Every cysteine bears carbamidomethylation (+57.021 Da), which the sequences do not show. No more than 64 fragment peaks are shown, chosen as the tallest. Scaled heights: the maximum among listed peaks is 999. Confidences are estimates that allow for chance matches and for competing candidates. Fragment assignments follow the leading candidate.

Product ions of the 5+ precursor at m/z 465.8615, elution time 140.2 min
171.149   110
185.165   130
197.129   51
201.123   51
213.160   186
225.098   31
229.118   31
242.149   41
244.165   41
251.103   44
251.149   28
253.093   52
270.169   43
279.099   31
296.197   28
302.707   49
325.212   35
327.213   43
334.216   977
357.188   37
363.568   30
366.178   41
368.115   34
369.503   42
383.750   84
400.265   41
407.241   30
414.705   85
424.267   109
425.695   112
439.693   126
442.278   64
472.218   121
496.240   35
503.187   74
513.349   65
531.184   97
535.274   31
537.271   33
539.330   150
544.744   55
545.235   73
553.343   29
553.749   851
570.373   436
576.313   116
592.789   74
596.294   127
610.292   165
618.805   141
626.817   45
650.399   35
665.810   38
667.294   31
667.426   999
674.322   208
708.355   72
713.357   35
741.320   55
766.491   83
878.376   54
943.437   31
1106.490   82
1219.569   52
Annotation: y2 244.165, y3 400.265, y4 513.349, y5 570.373, y6 667.426, y6(2+) 334.216, y7 766.491, y7(2+) 383.750, b2 279.099, b4 531.184, b6 741.320, b7 878.376, b7(2+) 439.693, b8(2+) 496.240, b9 1106.490, b9(2+) 553.749, b9(3+) 369.503, b10 1219.569, b10(2+) 610.292, b11(2+) 674.322, y5-NH3 553.343, y6-NH3 650.399, b9-H2O(2+) 544.744, b11-NH3(2+) 665.810, a2 251.103, a4 503.187, int. LV-CO 185.165, int. VP 197.129, int. LD-CO 201.123, int. LV 213.160, int. DH-CO 225.098, int. LD 229.118, int. IQ 242.149, int. LH 251.149, int. DH 253.093, int. VVP 296.197, int. GIR 327.213, int. HLD 366.178, int. PGIR 424.267, int. PLHLD 576.313
Call: YDDHPLHLDIQLVVPGIRPK
How sure: 0.99
Chemical formula: C107H169N29O29; Monoisotopic mass: 2324.2641 Da; Share of listed intensity explained: 78%; Bonds covered: 14 of 19; Protein's organism: Caenorhabditis elegans; Neutral mass: 2324.271 Da

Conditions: Organisms in this study: Caenorhabditis elegans and Homo sapiens. Digestion: trypsin. Fragment spectra were generated by HCD and measured on Q Exactive HF.